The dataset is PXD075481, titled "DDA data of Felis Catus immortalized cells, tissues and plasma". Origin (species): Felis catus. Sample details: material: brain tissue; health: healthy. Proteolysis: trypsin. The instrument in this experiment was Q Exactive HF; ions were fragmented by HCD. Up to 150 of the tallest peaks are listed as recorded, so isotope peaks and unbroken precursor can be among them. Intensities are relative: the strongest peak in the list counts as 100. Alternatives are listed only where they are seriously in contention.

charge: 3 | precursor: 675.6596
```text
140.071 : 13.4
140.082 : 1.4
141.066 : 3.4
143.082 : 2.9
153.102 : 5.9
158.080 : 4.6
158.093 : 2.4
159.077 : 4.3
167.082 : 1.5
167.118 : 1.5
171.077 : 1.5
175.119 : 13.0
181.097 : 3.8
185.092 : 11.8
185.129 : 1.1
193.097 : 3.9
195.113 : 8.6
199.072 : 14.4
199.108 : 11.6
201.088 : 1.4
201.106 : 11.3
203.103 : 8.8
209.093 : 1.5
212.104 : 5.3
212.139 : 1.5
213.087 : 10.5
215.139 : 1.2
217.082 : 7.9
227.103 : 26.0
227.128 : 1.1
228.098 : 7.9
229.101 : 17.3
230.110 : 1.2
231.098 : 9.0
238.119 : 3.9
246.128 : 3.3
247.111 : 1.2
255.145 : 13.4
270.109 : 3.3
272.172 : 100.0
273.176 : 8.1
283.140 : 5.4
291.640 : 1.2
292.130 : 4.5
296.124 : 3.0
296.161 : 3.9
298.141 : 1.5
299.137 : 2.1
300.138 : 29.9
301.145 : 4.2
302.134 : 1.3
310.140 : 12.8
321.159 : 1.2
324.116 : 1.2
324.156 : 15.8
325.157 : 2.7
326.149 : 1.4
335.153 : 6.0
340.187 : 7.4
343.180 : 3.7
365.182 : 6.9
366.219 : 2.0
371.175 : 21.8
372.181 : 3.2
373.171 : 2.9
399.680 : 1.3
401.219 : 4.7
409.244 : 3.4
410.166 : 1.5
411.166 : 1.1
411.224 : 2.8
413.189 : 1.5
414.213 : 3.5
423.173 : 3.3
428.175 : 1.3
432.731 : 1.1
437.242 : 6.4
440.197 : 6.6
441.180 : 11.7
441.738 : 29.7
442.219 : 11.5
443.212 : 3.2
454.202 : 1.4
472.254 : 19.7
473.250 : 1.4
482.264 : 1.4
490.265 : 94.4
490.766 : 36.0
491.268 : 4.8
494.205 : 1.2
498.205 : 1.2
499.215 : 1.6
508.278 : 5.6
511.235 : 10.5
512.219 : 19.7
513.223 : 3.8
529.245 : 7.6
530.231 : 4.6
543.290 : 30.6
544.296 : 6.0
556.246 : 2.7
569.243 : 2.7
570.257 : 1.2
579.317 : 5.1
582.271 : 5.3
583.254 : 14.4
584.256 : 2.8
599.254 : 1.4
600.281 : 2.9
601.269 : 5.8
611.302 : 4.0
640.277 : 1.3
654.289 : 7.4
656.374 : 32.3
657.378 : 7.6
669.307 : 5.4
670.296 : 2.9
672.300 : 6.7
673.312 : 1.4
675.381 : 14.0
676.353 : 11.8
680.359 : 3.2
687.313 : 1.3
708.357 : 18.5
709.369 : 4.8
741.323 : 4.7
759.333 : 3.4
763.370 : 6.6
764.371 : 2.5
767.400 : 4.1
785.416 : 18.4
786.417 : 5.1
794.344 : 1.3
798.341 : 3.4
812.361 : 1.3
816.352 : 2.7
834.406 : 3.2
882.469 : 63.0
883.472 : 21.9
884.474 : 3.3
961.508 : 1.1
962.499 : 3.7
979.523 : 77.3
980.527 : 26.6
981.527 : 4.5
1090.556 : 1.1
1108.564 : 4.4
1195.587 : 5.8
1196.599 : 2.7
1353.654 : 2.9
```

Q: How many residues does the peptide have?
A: It contains 20 residues.

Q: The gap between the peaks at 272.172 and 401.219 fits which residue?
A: For a gap of 129.047, the match is glutamate (E), with residue mass 129.043.

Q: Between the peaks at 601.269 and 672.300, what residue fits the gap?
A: The separation is 71.031, consistent with alanine (A) at residue mass 71.037.

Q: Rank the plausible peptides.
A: ETPMAAASASEPPELAAEPR
Confidence: 99%

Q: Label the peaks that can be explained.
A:
- 175.119: y1
- 272.172: y2
- 401.219: y3
- 472.254: y4
- 543.290: y5
- 656.374: y6
- 785.416: y7
- 882.469: y8
- 441.738: y8++
- 979.523: y9
- 490.265: y9++
- 1108.564: y10
- 1195.587: y11
- 231.098: b2
- 530.231: b5
- 601.269: b6
- 672.300: b7
- 759.333: b8
- 158.093: y1-NH3
- 255.145: y2-NH3
- 767.400: y7-H2O
- 432.731: y8-H2O++
- 961.508: y9-H2O
- 962.499: y9-NH3
- 1090.556: y10-H2O
- 213.087: b2-H2O
- 310.140: b3-H2O
- 441.180: b4-H2O
- 512.219: b5-H2O
- 583.254: b6-H2O
- 654.289: b7-H2O
- 741.323: b8-H2O
- 812.361: b9-H2O
- 203.103: a2
- 141.066: int AS-H2O
- 143.082: int AA
- 159.077: int AS
- 167.118: int PP-CO
- 181.097: int TP-H2O
- 185.129: int LA
- 195.113: int PP
- 199.072: int SE-H2O
- 199.108: int TP
- 201.088: int AE
- 201.106: int PM-CO
- 209.093: int EP-H2O
- 217.082: int SE
- 227.103: int EP
- 229.101: int PM
- 298.141: int AEP
- 300.138: int PMA
- 324.156: int EPP
- 340.187: int PEL
- 371.175: int PMAA
- 411.224: int PELA
- 437.242: int PPEL
- 482.264: int PELAA
- 508.278: int PPELA
- 529.245: int PMAAAS
- 579.317: int PPELAA
- 611.302: int PELAAE
- 273.176: y2 13C
- 325.157: int EPP 13C
- 372.181: int PMAA 13C
- 490.766: y9++ 13C
- 491.268: y9++ 13C2
- 513.223: b5-H2O 13C
- 544.296: y5 13C
- 584.256: b6-H2O 13C
- 657.378: y6 13C
- 786.417: y7 13C
- 883.472: y8 13C
- 884.474: y8 13C2
- 980.527: y9 13C
- 981.527: y9 13C2
- 1196.599: y11 13C

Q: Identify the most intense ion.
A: The ion observed at m/z 272.172 is y2. It represents the last 2 residues (PR), charge 1+.

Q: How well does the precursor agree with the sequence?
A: The computed m/z is 675.6580; the error is therefore +2.4 ppm.

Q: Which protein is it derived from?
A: Amphiphysin (AMPH, A0ABI7X3D8), residues 1142 to 1161.

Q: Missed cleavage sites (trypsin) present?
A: None were missed.